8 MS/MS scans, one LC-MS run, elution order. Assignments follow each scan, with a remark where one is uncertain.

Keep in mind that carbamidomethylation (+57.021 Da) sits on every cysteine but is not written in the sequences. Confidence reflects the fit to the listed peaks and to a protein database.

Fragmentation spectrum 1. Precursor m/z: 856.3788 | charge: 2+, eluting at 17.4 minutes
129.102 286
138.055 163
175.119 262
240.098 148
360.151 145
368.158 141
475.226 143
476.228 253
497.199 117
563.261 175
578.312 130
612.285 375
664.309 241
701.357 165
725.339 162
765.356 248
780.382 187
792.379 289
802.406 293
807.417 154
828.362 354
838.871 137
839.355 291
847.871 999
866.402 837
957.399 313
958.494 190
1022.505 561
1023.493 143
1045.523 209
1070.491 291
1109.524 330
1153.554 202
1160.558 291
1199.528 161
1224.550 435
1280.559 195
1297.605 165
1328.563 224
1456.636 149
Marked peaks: 175.119 y1, 476.228 y4, 563.261 y5, 664.309 y6, 765.356 y7, 866.402 y8, 1109.524 y11, 1224.550 y12, 360.151 b4, 701.357 y7-CH4SO, 802.406 y8-CH4SO, 958.494 y10-CH4SO, 1045.523 y11-CH4SO, 1160.558 y12-CH4SO, 847.871 p-NH3++
Best hit: SSANQDSGVTTTSGPM[+15.9949]R
Reliability: 95%

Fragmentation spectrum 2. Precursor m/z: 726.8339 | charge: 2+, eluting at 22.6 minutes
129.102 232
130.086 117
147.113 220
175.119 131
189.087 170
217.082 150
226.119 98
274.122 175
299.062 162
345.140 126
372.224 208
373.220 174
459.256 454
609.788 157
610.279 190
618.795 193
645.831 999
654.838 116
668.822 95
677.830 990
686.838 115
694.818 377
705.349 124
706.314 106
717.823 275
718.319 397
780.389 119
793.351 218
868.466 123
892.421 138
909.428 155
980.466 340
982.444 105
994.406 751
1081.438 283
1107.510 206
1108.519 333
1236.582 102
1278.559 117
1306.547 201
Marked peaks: 147.113 y1, 372.224 y3, 459.256 y4, 780.389 y7, 909.428 y8, 980.466 y9, 1108.519 y10, 1236.582 y11, 618.795 y11++, 217.082 b2, 345.140 b3, 994.406 b9, 1081.438 b10, 1306.547 b12, 129.102 y1-H2O, 130.086 y1-NH3, 609.788 y11-H2O++, 610.279 y11-NH3++, 189.087 a2, 1278.559 a12, 717.823 p-H2O++, 718.319 p-NH3++, 226.119 internal PQ
Best hit: SEQQAEALDSPQK, carrying a sodium ion in place of a proton (+21.982 Da) at an undetermined site
Reliability: 90%

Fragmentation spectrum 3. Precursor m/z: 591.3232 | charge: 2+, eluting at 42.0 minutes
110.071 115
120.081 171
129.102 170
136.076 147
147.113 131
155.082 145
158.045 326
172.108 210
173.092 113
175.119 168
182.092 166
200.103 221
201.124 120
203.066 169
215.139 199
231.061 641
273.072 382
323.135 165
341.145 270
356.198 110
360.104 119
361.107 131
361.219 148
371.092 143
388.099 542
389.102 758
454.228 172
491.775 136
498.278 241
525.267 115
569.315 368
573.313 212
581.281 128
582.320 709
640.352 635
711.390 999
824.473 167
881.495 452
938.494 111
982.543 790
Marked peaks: 175.119 y1, 361.219 y3, 498.278 y4, 569.315 y5, 640.352 y6, 711.390 y7, 356.198 y7++, 824.473 y8, 881.495 y9, 982.543 y10, 491.775 y10++, 200.103 b2, 182.092 b2-H2O, 341.145 b4-NH3, 454.228 b5-NH3, 525.267 b6-NH3, 172.108 a2, 582.320 p-H2O++, 155.082 internal AT-H2O, 173.092 internal AT, 110.071 imm. H
Best hit: QATGLAAAHSVR
Reliability: 99%

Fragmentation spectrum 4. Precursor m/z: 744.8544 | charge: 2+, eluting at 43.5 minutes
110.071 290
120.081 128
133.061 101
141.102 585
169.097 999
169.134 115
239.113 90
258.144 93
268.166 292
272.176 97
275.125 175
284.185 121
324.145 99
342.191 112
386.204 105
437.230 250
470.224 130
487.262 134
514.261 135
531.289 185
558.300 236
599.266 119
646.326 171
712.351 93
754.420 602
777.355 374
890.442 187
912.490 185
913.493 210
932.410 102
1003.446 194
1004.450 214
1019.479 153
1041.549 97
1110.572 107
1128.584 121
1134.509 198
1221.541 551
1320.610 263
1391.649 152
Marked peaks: 531.289 y4, 777.355 y6, 890.442 y7, 1019.479 y8, 1134.509 y9, 1221.541 y10, 1320.610 y11, 1391.649 y12, 169.097 b2, 268.166 b3, 470.224 b5, 599.266 b6, 712.351 b7, 258.144 y2-NH3, 386.204 y3-NH3, 514.261 y4-NH3, 141.102 a2
Best hit: PAVSDEIMDQQQK
Reliability: 99%

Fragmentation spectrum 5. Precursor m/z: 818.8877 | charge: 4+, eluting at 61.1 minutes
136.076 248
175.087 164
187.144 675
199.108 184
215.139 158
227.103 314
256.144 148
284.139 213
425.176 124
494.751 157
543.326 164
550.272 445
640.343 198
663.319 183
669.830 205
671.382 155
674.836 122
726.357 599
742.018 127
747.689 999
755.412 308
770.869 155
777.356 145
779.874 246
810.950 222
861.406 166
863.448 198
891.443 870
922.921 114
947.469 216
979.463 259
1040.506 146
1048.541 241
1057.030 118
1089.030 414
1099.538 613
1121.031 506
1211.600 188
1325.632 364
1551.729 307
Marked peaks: 543.326 y5, 671.382 y6, 1099.538 y10, 550.272 y10++, 1325.632 y12, 663.319 y12++, 1551.729 y14, 891.443 b9, 494.751 b10++, 779.874 b15++, 861.406 b16++, 669.830 b14-H2O++, 770.869 b15-H2O++, 863.448 a9, 425.176 internal SEHA, 136.076 imm. Y
Best hit: RGVPGSEHAPPPSSW[+15.9949]YPEPEPSEDQPSALR
Reliability: 30%
Other candidates: something else (confidence 70%)

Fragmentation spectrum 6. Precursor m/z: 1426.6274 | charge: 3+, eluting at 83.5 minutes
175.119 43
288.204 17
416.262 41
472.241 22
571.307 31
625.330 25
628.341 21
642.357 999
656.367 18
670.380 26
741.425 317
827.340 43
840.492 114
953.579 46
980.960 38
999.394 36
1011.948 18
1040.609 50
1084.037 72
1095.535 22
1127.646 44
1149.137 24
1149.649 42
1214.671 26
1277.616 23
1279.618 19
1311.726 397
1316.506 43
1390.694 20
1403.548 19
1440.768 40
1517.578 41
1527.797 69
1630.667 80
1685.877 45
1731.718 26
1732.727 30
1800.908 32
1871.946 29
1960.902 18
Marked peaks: 175.119 y1, 288.204 y2, 416.262 y3, 642.357 y5, 741.425 y6, 840.492 y7, 953.579 y8, 1040.609 y9, 1127.646 y10, 1214.671 y11, 1311.726 y12, 656.367 y12++, 1440.768 y13, 1527.797 y14, 1685.877 y16, 1800.908 y17, 1871.946 y18, 827.340 b7, 999.394 b9, 1316.506 b12, 1403.548 b13, 1517.578 b14, 1630.667 b15, 1731.718 b16, 625.330 y5-NH3, 472.241 internal PSSSL, 571.307 internal PSSSLV, 1732.727 b16 13C
Best hit: GQDQNFHGDSTESNITN[+0.9840]GDCVEADGTSEPSSSLVVPEQLR
Reliability: 75%
Other candidates: GQDQNFHGDSTESNITNGDCVEADGTSEPSSSLVVPEQLR via the M+1 peak (confidence 10%)

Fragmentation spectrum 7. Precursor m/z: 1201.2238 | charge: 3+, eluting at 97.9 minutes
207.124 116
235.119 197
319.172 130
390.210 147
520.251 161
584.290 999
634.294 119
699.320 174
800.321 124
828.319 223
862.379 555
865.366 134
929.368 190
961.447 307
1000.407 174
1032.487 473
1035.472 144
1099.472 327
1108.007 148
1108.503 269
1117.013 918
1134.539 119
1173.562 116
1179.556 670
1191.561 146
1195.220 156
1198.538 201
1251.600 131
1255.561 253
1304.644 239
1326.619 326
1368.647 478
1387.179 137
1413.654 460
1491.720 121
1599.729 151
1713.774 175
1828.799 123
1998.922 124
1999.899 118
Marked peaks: 319.172 y3, 390.210 y4, 584.290 y6, 699.320 y7, 862.379 y8, 961.447 y9, 1032.487 y10, 1179.556 y11, 1326.619 y12, 1413.654 y13, 1599.729 y14, 1713.774 y15, 1828.799 y16, 1998.922 y18, 1117.013 y20++, 1173.562 y21++, 1251.600 y23++, 1387.179 y26++, 828.319 b7, 929.368 b8, 1000.407 b9, 1099.472 b10, 1198.538 b11, 1255.561 b12, 1368.647 b13, 1108.007 y20-H2O++, 1108.503 y20-NH3++, 865.366 b8-CH4SO, 1035.472 b10-CH4SO, 1134.539 b11-CH4SO, 1191.561 b12-CH4SO, 1304.644 b13-CH4SO, 800.321 a7, 1195.220 p-NH3+++, 207.124 internal PH-CO, 235.119 internal PH, 520.251 internal PHGLD, 634.294 internal PHGLDN
Best hit: VEM[+15.9949]EDAHTAVVGIPHGLDNWSFFAVYDGHAGSR via the M+1 peak
Reliability: 98%

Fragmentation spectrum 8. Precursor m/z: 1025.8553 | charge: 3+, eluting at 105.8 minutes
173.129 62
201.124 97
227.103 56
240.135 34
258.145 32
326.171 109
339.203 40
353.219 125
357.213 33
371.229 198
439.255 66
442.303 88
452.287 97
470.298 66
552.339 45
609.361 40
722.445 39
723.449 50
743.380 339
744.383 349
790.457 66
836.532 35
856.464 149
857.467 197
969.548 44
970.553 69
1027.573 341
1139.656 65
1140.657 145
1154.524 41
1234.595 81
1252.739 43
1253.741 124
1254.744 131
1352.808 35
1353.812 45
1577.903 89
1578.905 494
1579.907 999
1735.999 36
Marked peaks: no ion series assigned
Best hit: unidentified

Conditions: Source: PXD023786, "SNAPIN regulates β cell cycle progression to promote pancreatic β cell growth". The analysed material came from Mus musculus. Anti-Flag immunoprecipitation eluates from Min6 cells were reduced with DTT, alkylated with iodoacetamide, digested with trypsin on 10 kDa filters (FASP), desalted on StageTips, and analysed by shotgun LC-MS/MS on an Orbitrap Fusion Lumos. Conditions of this sample: strain: Min6; material: pancreatic beta cell line cells; treatment: anti-Flag pull-down; extract: Flag immunoprecipitation eluate. Digestion protease: trypsin. Run on Orbitrap Fusion Lumos, fragmented with HCD.